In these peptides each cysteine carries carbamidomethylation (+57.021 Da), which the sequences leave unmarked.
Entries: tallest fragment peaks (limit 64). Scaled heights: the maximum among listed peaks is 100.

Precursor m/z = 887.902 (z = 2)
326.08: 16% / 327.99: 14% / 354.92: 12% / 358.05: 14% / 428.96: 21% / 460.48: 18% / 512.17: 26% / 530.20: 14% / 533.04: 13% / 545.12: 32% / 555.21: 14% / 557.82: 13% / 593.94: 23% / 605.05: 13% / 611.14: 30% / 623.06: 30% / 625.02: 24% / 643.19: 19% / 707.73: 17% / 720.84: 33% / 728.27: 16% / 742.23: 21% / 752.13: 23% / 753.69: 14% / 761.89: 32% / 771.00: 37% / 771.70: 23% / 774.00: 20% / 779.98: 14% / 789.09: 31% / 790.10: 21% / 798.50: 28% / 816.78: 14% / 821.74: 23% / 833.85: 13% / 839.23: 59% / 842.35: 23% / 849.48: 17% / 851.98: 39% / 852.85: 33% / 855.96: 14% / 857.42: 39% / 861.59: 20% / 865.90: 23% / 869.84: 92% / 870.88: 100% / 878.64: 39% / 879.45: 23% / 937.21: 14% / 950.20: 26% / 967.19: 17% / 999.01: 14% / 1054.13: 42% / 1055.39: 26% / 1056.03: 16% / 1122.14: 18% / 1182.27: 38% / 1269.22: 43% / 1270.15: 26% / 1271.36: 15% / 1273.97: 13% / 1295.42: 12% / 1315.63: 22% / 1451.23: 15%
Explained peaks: 623.06 [y5], 752.13 [y6], 839.23 [y7], 967.19 [y8], 1054.13 [y9], 1182.27 [y10], 1269.22 [y11], 771.00 [y14^2], 605.05 [y5-H2O], 950.20 [y8-NH3], 878.64 [prec-H2O^2], 1270.15 [y11 M+1]
Rank 1: SFTGLSQSQSENM(ox)TNK (secure)
Monoisotopic mass: 1773.7839 Da
Explained intensity: 25%
Cleavages seen: 8 of 15
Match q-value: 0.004
Protein match: Aspartate aminotransferase (KP509_20G012700, A0A8T2SEZ2)
Neutral mass: 1773.789 Da
Peptide ends: one end was not made by the enzyme

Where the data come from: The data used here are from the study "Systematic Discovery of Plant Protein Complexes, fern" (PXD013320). Taxonomy: Ceratopteris richardii. Sample conditions: run type: fraction series; material: frond extract; extract: native extract, size exclusion chromatography. Proteins were proteolysed with trypsin. Acquisition was done on Orbitrap Fusion. Fragment m/z values are accurate only to about 0.5.